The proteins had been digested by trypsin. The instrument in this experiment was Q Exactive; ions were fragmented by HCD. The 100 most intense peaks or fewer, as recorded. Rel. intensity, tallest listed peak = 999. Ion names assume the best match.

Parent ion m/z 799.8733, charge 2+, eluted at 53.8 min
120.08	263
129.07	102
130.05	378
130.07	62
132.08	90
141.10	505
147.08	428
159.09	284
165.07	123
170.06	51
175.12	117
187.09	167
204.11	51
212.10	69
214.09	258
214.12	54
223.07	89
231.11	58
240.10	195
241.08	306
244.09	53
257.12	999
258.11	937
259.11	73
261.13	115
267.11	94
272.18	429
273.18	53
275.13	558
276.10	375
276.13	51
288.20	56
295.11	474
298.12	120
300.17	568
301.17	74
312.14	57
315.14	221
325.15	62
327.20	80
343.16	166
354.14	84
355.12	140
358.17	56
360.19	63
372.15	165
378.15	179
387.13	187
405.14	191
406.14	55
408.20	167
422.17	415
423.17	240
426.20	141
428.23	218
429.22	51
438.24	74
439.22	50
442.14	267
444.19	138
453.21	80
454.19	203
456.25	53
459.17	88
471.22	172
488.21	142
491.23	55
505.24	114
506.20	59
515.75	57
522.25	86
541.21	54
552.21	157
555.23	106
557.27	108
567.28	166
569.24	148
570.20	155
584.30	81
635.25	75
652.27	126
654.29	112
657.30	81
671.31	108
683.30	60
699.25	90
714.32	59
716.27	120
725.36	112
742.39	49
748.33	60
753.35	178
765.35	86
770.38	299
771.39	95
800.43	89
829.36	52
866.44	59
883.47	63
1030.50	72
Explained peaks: 120.08 (imm. F); 129.07 (y1-H2O+); 130.05 (y1-NH3+); 147.08 (y1+); 159.09 (imm. W); 257.12 (y2-H2O+); 258.11 (y2-NH3+); 259.11 (y2-NH3+ isotope); 272.18 (a2+); 273.18 (a2+ isotope); 275.13 (y2+); 300.17 (b2+); 301.17 (b2+ isotope); 325.15 (internal ENV-H2O); 327.20 (internal NVI); 343.16 (internal ENV); 354.14 (internal QEN-H2O); 358.17 (y3-CH4SO+); 360.19 (internal VIM(ox)); 372.15 (internal QEN); 405.14 (y3-NH3+); 406.14 (y3-NH3+ isotope); 408.20 (internal IM(ox)F); 422.17 (y3+); 423.17 (internal FM(ox)Q); 428.23 (b3+); 442.14 (internal M(ox)FM(ox)); 444.19 (internal WQE); 456.25 (internal ENVI); 471.22 (internal QENV); 505.24 (y4-CH4SO+); 552.21 (y4-NH3+); 555.23 (internal IM(ox)FM(ox)); 557.27 (b4+); 569.24 (y4+); 570.20 (internal M(ox)FM(ox)Q); 652.27 (y5-CH4SO+); 654.29 (b5-NH3+); 671.31 (b5+); 699.25 (y5-NH3+); 716.27 (y5+); 742.39 (a6+); 753.35 (b6-NH3+); 765.35 (y6-CH4SO+); 770.38 (b6+); 771.39 (b6+ isotope); 829.36 (y6+); 866.44 (b7-NH3+); 883.47 (b7+); 1030.50 (b8+)
Top candidate: LWQENVIM(ox)FM(ox)QQ (98%)
Monoisotopic mass: 1597.7269 Da
Backbone bonds with an ion: 10 of 11
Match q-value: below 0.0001
Observed mass: 1597.732 Da